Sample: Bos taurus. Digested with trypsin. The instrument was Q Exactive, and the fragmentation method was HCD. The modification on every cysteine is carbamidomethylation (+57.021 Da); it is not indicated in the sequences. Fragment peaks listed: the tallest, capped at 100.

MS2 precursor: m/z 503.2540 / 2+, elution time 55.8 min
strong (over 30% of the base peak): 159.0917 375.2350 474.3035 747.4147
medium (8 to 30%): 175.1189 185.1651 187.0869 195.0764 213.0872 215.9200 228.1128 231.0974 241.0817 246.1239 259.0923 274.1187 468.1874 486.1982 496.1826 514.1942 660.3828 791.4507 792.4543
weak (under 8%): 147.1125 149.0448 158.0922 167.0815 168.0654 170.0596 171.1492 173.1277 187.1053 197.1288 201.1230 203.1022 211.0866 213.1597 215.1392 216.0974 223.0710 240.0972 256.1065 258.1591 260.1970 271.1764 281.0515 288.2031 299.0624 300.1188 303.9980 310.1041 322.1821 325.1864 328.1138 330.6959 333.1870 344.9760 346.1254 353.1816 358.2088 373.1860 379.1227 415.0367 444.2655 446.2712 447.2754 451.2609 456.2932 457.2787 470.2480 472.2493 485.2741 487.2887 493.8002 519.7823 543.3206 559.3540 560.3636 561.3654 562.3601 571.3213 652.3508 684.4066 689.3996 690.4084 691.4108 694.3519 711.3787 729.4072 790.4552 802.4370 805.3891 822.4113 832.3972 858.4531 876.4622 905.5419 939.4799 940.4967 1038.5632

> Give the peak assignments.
[(175.1189, "y1"), (288.2031, "y2"), (375.2350, "y3"), (474.3035, "y4"), (660.3828, "y5"), (330.6959, "y5^2"), (747.4147, "y6"), (876.4622, "y7"), (259.0923, "b2"), (346.1254, "b3"), (158.0922, "y1-17"), (271.1764, "y2-17"), (358.2088, "y3-17"), (456.2932, "y4-18"), (457.2787, "y4-17"), (322.1821, "y5-17^2"), (729.4072, "y6-18"), (858.4531, "y7-18"), (241.0817, "b2-18"), (328.1138, "b3-18"), (514.1942, "b4-18"), (231.0974, "a2"), (173.1277, "internal-SI-28"), (201.1230, "internal-SI"), (246.1239, "internal-SW-28"), (256.1065, "internal-SW-18"), (274.1187, "internal-SW"), (373.1860, "internal-SWV"), (159.0917, "imm W")]

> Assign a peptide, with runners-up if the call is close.
- EESWVSIR: 0.99

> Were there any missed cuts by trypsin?
Zero.